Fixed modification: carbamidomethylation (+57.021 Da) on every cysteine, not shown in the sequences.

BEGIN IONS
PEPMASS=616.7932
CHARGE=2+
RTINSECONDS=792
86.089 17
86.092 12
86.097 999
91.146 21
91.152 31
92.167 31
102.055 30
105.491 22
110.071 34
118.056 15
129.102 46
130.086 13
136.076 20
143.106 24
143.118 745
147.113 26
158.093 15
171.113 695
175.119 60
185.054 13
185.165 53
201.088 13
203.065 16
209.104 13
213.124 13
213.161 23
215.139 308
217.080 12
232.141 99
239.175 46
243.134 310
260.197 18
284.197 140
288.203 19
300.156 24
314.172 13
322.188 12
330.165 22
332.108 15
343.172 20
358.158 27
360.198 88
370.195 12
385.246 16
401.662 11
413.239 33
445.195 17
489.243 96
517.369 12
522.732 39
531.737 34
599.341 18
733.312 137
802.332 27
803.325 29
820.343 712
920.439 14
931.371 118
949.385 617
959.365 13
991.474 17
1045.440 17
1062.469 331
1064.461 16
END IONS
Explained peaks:
- imm. L/I, 86.097
- a2, 143.118
- y7, 820.343
- b2, 171.113
- y8, 949.385
- y9, 1062.469
- int IE, 243.134
- int IE-CO, 215.139
- b3, 284.197
- y6, 733.312
- y8-H2O, 931.371
- y2, 232.141
- y4, 489.243
- y3, 360.198
- y1, 175.119
- int VI-CO, 185.165
- y9-H2O++, 522.732
- y9++, 531.737
- b4, 413.239
- imm. E, 102.055
- y7-H2O, 802.332
- int VI, 213.161
- int IES, 330.165
- y3-NH3, 343.172
- int IESD, 445.195
- y9-NH3, 1045.440
- int SD, 203.065
- a4, 385.246
- int ESD, 332.108
- y1-NH3, 158.093
- int SD-H2O, 185.054
- int ES, 217.080
Interpretation: AVIESDEEQGR
How sure: 99%
Chemical formula: C49H81N15O22 | Theoretical neutral mass: 1231.5681 Da | Precursor error: +3.1 ppm | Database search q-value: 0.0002 | Species: Mus musculus | Observed mass: 1231.572 Da

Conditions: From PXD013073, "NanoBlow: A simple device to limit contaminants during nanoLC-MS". The sample was prepared from Mus musculus. Whole mouse brain lysed in SDC, reduced/alkylated, trypsin digested, HLB-SPE cleanup; Easy-nLC 1000 with 7 cm C18-AQ column, 12 or 120 min gradients, Q Exactive positive mode, top-15 DDA HCD. The sample: material: brain tryptic digest; dose: 500 ng peptide injected. Proteins were digested with trypsin. Peptides were fragmented with HCD and the spectra were recorded on Q Exactive.